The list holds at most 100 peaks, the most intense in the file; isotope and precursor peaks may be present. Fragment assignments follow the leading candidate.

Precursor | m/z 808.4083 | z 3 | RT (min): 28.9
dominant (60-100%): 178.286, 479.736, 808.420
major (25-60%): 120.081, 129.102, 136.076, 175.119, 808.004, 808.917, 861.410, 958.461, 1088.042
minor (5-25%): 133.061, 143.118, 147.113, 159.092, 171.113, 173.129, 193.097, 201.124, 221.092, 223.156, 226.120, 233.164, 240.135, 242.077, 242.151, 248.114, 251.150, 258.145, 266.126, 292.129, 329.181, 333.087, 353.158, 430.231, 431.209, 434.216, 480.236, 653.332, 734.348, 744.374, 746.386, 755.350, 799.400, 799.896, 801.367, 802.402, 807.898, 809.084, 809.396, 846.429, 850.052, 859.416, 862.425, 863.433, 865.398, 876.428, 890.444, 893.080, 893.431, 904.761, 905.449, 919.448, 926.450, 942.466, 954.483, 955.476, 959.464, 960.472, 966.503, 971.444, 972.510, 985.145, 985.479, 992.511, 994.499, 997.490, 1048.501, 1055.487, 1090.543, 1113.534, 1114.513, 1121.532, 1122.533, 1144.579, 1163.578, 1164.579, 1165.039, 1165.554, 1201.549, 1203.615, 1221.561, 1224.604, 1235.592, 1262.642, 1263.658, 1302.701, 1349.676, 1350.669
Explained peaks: 147.113 (y1+ +K); 430.231 (y4+ +PEG); 861.410 (y8+); 431.209 (y8++); 958.461 (y9+ +P); 479.736 (y9++); 1121.532 (y10+ +Y); 171.113 (b2+ +LG); 258.145 (b3+ +S); 1090.543 (b10+); 1203.615 (b11+ +L); 1302.701 (b12+ +V); 129.102 (y1-H2O+); 240.135 (b3-H2O+); 143.118 (a2+); 802.402 (precursor-H2O+++); 329.181 (GSLA internal); 120.081 (imm(F)); 136.076 (imm(Y)); 480.236 (y9++ isotope); 959.464 (y9+ isotope); 960.472 (y9+ 2nd isotope); 1122.533 (y10+ isotope)
Leading candidate: LGSLADEFKELVYPPGYNPEGK
Probability: 0.90
Mass error: -1.1 ppm
Matched intensity: 32%
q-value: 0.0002
Source protein: X-ray repair cross-complementing protein 6 (Xrcc6, P23475)
Position in protein: 516-537
Taxon: Mus musculus
Order not fixed by the main ion series: L1-G2, L4-E10, P15-N18, P19-G21

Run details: This sample is of Mus musculus origin. Adult mouse testis lysate in nondenaturing buffer; IP with anti-SMG6, anti-SMG7 or rabbit IgG on Dynabeads Protein G; washed; nanoLC (C18, 30 min gradient) Orbitrap MS with HCD data-dependent acquisition. Enzymatic digestion was performed using trypsin. The fragmentation method was HCD, and the measurements were made on LTQ Orbitrap Elite.